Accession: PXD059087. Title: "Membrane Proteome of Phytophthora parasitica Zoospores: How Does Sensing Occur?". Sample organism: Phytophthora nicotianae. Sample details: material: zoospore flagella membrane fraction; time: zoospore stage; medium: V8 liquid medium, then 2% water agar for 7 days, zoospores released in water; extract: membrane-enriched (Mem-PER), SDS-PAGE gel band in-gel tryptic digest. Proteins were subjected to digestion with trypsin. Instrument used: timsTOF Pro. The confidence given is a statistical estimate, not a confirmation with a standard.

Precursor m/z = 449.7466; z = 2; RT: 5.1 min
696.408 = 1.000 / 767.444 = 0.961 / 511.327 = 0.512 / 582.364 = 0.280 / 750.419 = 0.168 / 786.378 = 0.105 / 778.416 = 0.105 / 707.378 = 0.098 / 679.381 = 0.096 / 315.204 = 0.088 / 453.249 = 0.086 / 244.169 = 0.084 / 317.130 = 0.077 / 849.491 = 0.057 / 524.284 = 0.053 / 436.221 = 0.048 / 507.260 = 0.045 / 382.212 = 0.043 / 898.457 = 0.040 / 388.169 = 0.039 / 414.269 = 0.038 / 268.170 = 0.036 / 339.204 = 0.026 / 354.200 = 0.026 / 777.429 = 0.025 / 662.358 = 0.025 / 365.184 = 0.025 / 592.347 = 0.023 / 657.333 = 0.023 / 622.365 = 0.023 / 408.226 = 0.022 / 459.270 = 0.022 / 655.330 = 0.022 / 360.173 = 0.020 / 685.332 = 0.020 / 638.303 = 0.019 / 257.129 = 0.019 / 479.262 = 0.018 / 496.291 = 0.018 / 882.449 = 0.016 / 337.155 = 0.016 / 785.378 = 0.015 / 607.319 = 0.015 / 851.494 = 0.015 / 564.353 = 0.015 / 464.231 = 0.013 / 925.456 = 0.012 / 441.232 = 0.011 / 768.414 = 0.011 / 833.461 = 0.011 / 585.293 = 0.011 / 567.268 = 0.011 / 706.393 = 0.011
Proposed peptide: MANAPVAPK (99%)
Modified residues: none | Theoretical neutral mass: 897.4742 Da | Precursor error: +4.9 ppm | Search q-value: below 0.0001 | Precursor neutral mass: 897.479 Da
Annotation:
244.169	y2
315.204	y3
317.130	b3
339.204	internal APVA
360.173	a4
382.212	internal NAPV
388.169	b4
414.269	y4
441.232	precursor-NH3 2+
511.327	y5
567.268	b6-NH3
582.364	y6
638.303	b7-NH3
655.330	b7
679.381	y7-NH3
696.408	y7
750.419	y8-NH3
767.444	y8